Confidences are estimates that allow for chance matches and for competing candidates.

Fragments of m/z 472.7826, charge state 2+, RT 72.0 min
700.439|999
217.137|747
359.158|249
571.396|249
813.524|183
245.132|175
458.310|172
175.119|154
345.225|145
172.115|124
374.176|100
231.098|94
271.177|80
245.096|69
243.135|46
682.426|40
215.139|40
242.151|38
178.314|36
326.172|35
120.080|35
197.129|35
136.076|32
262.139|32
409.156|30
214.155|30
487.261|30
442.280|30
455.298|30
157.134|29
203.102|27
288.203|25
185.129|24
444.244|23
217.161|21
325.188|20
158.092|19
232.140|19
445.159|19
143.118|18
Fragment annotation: 175.119 y1; 288.203 y2; 345.225 y3; 458.310 y4; 571.396 y5; 700.439 y6; 813.524 y7; 245.132 b2; 374.176 b3; 487.261 b4; 158.092 y1-NH3; 271.177 y2-NH3; 682.426 y6-H2O; 217.137 a2; 215.139 internal-LE-CO; 243.135 internal-LE
Candidate: MLEILGIR
Est. probability: 0.50
Could also be: MIEILGIR, 0.50

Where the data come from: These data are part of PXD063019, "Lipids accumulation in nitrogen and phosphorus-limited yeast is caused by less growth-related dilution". Species in the dataset: Yarrowia lipolytica and Rhodotorula toruloides. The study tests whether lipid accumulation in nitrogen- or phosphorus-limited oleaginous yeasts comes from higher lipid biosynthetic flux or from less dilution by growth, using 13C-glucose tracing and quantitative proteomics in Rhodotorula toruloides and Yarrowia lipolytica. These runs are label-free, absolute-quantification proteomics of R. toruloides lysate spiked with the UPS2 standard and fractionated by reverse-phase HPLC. Sample conditions: strain: IFO0880; material: cells; method: label-free data-dependent acquisition, Orbitrap Fusion Lumos. Peptides were produced with trypsin as the protease. Spectra were acquired by HCD fragmentation.